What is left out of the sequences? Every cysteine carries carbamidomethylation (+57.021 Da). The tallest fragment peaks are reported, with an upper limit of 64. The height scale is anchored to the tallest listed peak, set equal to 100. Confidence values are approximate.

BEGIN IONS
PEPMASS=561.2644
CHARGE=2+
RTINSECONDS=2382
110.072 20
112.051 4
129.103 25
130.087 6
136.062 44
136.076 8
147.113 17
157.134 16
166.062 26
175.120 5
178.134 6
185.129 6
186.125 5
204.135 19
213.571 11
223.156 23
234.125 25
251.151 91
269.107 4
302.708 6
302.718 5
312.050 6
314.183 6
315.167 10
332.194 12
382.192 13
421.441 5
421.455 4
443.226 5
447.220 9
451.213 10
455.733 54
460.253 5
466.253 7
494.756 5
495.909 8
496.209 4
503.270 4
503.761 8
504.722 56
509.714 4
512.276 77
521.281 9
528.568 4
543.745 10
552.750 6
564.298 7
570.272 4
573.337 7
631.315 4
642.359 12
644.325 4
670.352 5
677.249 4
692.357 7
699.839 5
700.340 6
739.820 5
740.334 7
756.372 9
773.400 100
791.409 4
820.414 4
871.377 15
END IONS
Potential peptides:
* LHMS(ph)LQQGK 99%
Share of listed intensity explained: 68%
Backbone bonds with an ion: 8 of 8
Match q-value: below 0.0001
Source protein: BAR/IMD domain-containing adapter protein 2 (BAIAP2, Q9UQB8)
Protein positions: 443-451
Observed mass: 1120.514 Da
Residues the ladder does not order: none
Fragment annotation:
  773.400 y7-98
  251.151 b2
  512.276 precursor-98^2+
  504.722 y8^2+
  455.733 y8-98^2+
  129.103 y1-18
  223.156 a2
  110.072 immonium H
  204.135 y2
  147.113 y1
  871.377 y7
  382.192 b3
  642.359 y6-98
  332.194 y3
  315.167 y3-17
  451.213 b4-98
  564.298 b5-98
  740.334 y6
  573.337 y5
  692.357 b6-98
  130.087 y1-17
  314.183 y3-18
  552.750 precursor-17^2+
  186.125 y2-18
  443.226 y4-17
  460.253 y4
  820.414 b7-98
  269.107 int. HM
  496.209 y8-17^2+

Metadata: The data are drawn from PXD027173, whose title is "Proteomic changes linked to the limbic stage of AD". Derived from Homo sapiens. Sample conditions: material: brain tissue, perirhinal cortex; clinical group: Alzheimer's disease (Braak stage III-IV); extract: Fe(III)-IMAC phosphopeptide enrichment. Digestion: trypsin. MS2 spectra: HCD, acquired on Q Exactive HF.